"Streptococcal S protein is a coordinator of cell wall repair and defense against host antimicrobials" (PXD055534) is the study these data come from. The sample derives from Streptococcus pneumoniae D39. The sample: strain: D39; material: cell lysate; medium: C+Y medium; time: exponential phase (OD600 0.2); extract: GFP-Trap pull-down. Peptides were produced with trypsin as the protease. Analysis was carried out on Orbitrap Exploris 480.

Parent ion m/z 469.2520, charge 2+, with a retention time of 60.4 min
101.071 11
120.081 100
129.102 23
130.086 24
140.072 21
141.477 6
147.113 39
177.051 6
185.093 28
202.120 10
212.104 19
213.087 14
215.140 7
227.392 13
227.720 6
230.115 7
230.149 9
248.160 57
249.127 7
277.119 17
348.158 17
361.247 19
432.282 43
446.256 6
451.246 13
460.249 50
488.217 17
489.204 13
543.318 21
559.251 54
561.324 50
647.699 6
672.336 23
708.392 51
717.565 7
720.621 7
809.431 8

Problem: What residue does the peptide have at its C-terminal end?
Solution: Residue: lysine (K).

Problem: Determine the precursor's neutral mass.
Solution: First m/z − 1.00728, then × 2: 936.489 Da.

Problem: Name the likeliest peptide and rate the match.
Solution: QTFEALTK
Estimated confidence: very strong

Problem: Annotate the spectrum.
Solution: 120.081 imm. F, 248.160 y2, 559.251 b5-H2O, 708.392 y6, 561.324 y5, 460.249 precursor-H2O++, 432.282 y4, 147.113 y1, 130.086 y1-NH3, 672.336 b6-H2O, 129.102 y1-H2O, 543.318 y5-H2O, 212.104 b2-H2O, 361.247 y3, 488.217 b4-H2O, 277.119 internal-FE, 348.158 internal-FEA, 213.087 b2-NH3, 489.204 b4-NH3, 101.071 a1, 202.120 a2, 230.149 y2-H2O, 809.431 y7, 215.140 internal-LT, 230.115 b2

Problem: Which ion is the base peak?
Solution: m/z 120.081 corresponds to imm. F, i.e. the immonium ion of phenylalanine.